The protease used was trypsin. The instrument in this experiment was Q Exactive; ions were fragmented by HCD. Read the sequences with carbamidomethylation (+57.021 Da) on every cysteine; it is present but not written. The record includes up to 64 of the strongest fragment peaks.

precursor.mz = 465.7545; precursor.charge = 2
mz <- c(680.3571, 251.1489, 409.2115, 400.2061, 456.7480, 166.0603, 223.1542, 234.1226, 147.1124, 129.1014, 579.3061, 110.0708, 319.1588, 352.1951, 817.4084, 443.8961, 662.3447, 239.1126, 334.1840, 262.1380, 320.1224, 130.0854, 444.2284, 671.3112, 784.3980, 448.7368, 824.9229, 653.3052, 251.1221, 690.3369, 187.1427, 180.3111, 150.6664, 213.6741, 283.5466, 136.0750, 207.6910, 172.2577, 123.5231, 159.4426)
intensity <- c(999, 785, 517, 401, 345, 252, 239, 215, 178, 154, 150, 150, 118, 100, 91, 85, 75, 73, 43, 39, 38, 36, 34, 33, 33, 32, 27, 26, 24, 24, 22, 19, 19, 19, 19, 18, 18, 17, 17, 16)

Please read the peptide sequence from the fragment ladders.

Precursor m/z = 465.7545, charge = 2+, neutral mass = 929.494 Da.

y ladder, starting at 19.018 for water plus a proton, read from the C-terminus:
y1 147.1124: +128.0946 = K
y2 262.1380: +115.0256 = D
y3 319.1588: +57.0208 = G
y5 579.3061: +260.1473 = a gap that could be F + L/I
y6 680.3571: +101.0510 = T
y7 817.4084: +137.0513 = H
Taking the last y ion from MH+ leaves 113.09 = L/I

The b series goes from the N-terminus, and its starting value is a proton (1.007):
b2 251.1489: +250.1416 = a gap that could be H + L/I
b3 352.1951: +101.0462 = T
b ion 784.3980: +432.2029 = residues left unassigned
Last b ion to whole peptide (MH+, less water): 128.09 = K

Putting the steps together: LHT[260.1473]GDK. This is not a full sequence. Read L as L or I.

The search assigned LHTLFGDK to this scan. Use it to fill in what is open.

The gap of 260.1473 is LF, calculated 260.152.
Its calculated mass is 929.497 Da, and the precursor gives 929.494.

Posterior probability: 99%
Fragment ions: 147.1124 y1 | 262.1380 y2 | 319.1588 y3 | 579.3061 y5 | 680.3571 y6 | 817.4084 y7 | 409.2115 y7^2 | 251.1489 b2 | 352.1951 b3 | 784.3980 b7 | 129.1014 y1-H2O | 130.0854 y1-NH3 | 662.3447 y6-H2O | 400.2061 y7-H2O^2 | 334.1840 b3-H2O | 223.1542 a2 | 456.7480 p-H2O^2 | 239.1126 internal-HT | 320.1224 internal-FGD | 110.0708 imm(H)